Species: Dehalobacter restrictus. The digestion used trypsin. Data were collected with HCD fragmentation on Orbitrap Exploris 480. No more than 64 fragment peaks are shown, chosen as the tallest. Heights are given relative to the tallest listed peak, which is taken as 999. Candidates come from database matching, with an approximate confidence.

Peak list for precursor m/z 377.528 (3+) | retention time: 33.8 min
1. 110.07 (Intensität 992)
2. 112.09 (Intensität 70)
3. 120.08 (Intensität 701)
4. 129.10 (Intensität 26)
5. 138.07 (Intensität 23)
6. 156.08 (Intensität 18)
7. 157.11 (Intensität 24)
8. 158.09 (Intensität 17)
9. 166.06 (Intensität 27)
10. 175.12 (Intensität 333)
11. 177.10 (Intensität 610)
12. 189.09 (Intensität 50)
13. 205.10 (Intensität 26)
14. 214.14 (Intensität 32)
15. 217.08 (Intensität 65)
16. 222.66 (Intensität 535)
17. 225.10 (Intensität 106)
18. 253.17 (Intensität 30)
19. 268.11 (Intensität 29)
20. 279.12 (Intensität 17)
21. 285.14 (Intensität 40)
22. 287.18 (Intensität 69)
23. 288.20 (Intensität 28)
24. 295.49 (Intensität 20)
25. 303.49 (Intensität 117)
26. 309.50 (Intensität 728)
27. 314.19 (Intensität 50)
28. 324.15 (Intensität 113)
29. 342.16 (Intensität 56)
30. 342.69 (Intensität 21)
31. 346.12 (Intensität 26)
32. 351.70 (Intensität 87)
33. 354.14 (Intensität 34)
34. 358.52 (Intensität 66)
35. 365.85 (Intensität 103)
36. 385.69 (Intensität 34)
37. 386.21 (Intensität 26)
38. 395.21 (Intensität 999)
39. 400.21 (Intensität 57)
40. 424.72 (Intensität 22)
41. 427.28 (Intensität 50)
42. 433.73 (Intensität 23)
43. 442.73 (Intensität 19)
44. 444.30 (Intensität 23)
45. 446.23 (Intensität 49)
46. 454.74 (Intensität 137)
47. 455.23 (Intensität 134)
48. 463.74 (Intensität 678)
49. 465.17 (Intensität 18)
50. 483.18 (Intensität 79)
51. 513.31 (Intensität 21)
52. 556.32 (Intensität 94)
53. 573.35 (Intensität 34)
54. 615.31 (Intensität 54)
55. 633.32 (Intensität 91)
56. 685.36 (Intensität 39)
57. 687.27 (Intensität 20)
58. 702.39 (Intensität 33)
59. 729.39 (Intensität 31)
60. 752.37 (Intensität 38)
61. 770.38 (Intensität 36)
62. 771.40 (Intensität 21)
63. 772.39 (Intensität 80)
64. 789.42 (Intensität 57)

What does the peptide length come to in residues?
It contains 9 residues.

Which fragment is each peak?
* 110.07 = Imm-H
* 112.09 = Imm-R-NH3
* 120.08 = Imm-F
* 157.11 = y1-H2O
* 158.09 = y1-NH3
* 175.12 = y1
* 177.10 = a2
* 189.09 = internal SE-CO
* 205.10 = b2
* 214.14 = y3-NH3^2+
* 217.08 = internal SE
* 222.66 = y3^2+
* 225.10 = internal HS
* 285.14 = internal FH
* 287.18 = y4^2+
* 309.50 = y7^3+
* 314.19 = y2-NH3
* 324.15 = b3-H2O
* 342.16 = b3
* 342.69 = y5-H2O^2+
* 346.12 = internal SEE
* 351.70 = y5^2+
* 354.14 = internal HSE
* 358.52 = y8^3+
* 386.21 = y6-H2O^2+
* 395.21 = y6^2+
* 427.28 = y3-NH3
* 444.30 = y3
* 454.74 = y7-H2O^2+
* 455.23 = y7-NH3^2+
* 463.74 = y7^2+
* 483.18 = internal HSEE
* 556.32 = y4-NH3
* 573.35 = y4
* 685.36 = y5-NH3
* 687.27 = b6
* 702.39 = y5
* 772.39 = y6-NH3
* 789.42 = y6

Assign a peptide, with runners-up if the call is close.
GFHSEEIRR (near certain, 99%)